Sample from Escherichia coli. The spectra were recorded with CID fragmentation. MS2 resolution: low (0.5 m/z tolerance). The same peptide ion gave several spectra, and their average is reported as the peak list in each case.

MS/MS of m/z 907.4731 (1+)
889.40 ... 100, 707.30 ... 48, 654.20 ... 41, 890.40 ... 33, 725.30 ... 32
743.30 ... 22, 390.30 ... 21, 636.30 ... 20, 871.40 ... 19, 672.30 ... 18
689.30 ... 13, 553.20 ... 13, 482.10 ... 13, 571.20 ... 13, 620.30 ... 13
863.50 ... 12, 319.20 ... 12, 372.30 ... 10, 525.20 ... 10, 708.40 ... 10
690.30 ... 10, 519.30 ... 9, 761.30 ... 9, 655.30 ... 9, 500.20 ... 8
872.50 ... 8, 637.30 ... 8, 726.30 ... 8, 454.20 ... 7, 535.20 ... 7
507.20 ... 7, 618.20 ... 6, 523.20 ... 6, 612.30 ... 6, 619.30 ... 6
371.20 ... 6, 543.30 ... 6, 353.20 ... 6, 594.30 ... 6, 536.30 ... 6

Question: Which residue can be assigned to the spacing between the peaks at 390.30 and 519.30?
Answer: Taking the difference yields 129.00, in agreement with glutamate (E), residue mass 129.04.

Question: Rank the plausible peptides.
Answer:
1. SLSTEATAK - 99%

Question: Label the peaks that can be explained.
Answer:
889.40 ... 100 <precursor-H2O>, 707.30 ... 48 <y7>, 654.20 ... 41 <?>, 890.40 ... 33 <?>, 725.30 ... 32 <?>
743.30 ... 22 <b8-H2O>, 390.30 ... 21 <y4>, 636.30 ... 20 <?>, 871.40 ... 19 <?>, 672.30 ... 18 <b7-H2O>
689.30 ... 13 <y7-H2O>, 553.20 ... 13 <?>, 482.10 ... 13 <?>, 571.20 ... 13 <b6-H2O>, 620.30 ... 13 <y6>
863.50 ... 12 <?>, 319.20 ... 12 <y3>, 372.30 ... 10 <y4-H2O>, 525.20 ... 10 <?>, 708.40 ... 10 <y7 iso1>
690.30 ... 10 <?>, 519.30 ... 9 <y5>, 761.30 ... 9 <b8>, 655.30 ... 9 <?>, 500.20 ... 8 <b5-H2O>
872.50 ... 8 <?>, 637.30 ... 8 <?>, 726.30 ... 8 <?>, 454.20 ... 7 <?>, 535.20 ... 7 <?>
507.20 ... 7 <?>, 618.20 ... 6 <?>, 523.20 ... 6 <?>, 612.30 ... 6 <?>, 619.30 ... 6 <?>
371.20 ... 6 <b4-H2O>, 543.30 ... 6 <?>, 353.20 ... 6 <?>, 594.30 ... 6 <?>, 536.30 ... 6 <?>

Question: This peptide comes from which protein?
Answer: Small ribosomal subunit protein uS15 (rpsO, P0ADZ4), residues 2 to 10.

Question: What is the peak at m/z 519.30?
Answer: Assignment for m/z 519.30: y5, i.e. the last 5 residues (EATAK), charge 1+.

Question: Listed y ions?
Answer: y3, y4, y5, y6 and y7.

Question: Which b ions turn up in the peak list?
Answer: b8.